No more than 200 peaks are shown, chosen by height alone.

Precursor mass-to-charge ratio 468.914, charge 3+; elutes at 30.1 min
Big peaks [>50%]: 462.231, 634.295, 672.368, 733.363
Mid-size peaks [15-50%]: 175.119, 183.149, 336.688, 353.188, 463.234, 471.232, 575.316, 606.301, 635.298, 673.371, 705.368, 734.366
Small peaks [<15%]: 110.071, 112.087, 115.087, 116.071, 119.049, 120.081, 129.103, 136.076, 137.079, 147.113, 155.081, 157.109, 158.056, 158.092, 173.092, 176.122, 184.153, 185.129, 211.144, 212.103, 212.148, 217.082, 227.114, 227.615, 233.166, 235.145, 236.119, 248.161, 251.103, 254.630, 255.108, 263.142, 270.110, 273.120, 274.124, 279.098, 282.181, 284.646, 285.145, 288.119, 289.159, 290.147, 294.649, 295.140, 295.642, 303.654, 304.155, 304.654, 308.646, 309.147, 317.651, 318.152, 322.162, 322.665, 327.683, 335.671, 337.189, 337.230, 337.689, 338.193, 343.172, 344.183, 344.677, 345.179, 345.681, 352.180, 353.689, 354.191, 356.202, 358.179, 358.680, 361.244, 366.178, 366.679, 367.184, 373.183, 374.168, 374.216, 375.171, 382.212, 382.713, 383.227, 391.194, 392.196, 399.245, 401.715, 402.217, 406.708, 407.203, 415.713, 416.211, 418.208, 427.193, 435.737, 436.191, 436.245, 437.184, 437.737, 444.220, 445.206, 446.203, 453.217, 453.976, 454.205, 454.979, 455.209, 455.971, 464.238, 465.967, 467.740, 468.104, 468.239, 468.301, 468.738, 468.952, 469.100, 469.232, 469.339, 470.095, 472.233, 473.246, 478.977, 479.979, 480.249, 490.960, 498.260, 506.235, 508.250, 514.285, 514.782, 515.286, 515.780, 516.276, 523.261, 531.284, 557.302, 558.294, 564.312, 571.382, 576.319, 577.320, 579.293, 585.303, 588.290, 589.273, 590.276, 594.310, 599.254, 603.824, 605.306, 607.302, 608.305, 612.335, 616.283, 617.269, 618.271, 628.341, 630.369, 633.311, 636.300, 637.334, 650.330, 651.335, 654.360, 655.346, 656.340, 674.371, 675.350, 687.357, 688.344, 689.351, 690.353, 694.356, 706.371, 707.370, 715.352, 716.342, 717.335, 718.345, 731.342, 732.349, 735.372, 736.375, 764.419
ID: QARDYVPIATDR (0.99)
Calculated mass: 1403.7157 Da
Matched intensity: 82%
Cleavages seen: 9 of 11
From protein: G protein-activated inward rectifier potassium channel 4 (KCNJ5, P48544)
Stretches of unproven order: Q1-R3
Peak annotations: 175.119 = y1, 290.147 = y2, 391.194 = y3, 462.231 = y4, 575.316 = y5, 672.368 = y6, 336.688 = y6++, 356.202 = b3, 471.232 = b4, 236.119 = b4++, 634.295 = b5, 317.651 = b5++, 733.363 = b6, 415.713 = b7++, 558.294 = b10++, 157.109 = y1-H2O, 158.092 = y1-NH3, 273.120 = y2-NH3, 373.183 = y3-H2O, 374.168 = y3-NH3, 444.220 = y4-H2O, 445.206 = y4-NH3, 557.302 = y5-H2O, 654.360 = y6-H2O, 655.346 = y6-NH3, 327.683 = y6-H2O++, 594.310 = y10-H2O++, 453.217 = b4-H2O, 454.205 = b4-NH3, 227.114 = b4-H2O++, 616.283 = b5-H2O, 617.269 = b5-NH3, 308.646 = b5-H2O++, 715.352 = b6-H2O, 716.342 = b6-NH3, 358.179 = b6-H2O++, 406.708 = b7-H2O++, 407.203 = b7-NH3++, 606.301 = a5, 705.368 = a6, 155.081 = int(AT-H2O), 173.092 = int(AT), 183.149 = int(PI-CO), 185.129 = int(IA), 211.144 = int(PI), 217.082 = int(TD), 251.103 = int(DY-CO), 270.110 = int(ATD-H2O), 279.098 = int(DY), 282.181 = int(PIA), 288.119 = int(ATD), 343.172 = int(ARD), 383.227 = int(PIAT), 498.260 = int(PIATD), 506.235 = int(ARDY), 112.087 = immonium R-NH3, 136.076 = immonium Y, 137.079 = immonium Y iso1, 176.122 = y1 iso1, 184.153 = int(PI-CO) iso1, 212.148 = int(PI) iso1, 227.615 = b4-H2O++ iso1, 274.124 = y2-NH3 iso1, 309.147 = b5-H2O++ iso1, 318.152 = b5++ iso1, 337.189 = y6++ iso1, 337.689 = y6++ iso2, 338.193 = y6++ iso3, 358.680 = b6-H2O++ iso1, 375.171 = y3-NH3 iso1, 392.196 = y3 iso1, 416.211 = b7++ iso1, 455.209 = b4-NH3 iso1, 463.234 = y4 iso1, 464.238 = y4 iso2, 472.233 = b4 iso1, 576.319 = y5 iso1, 577.320 = y5 iso2, 607.302 = a5 iso1, 608.305 = a5 iso2, 618.271 = b5-NH3 iso1, 635.298 = b5 iso1, 636.300 = b5 iso2, 673.371 = y6 iso1, 674.371 = y6 iso2, 706.371 = a6 iso1, 707.370 = a6 iso2, 734.366 = b6 iso1, 735.372 = b6 iso2, 736.375 = b6 iso3

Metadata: The biological material was derived from Homo sapiens. The enzyme used for digestion was trypsin. Fragmentation by HCD.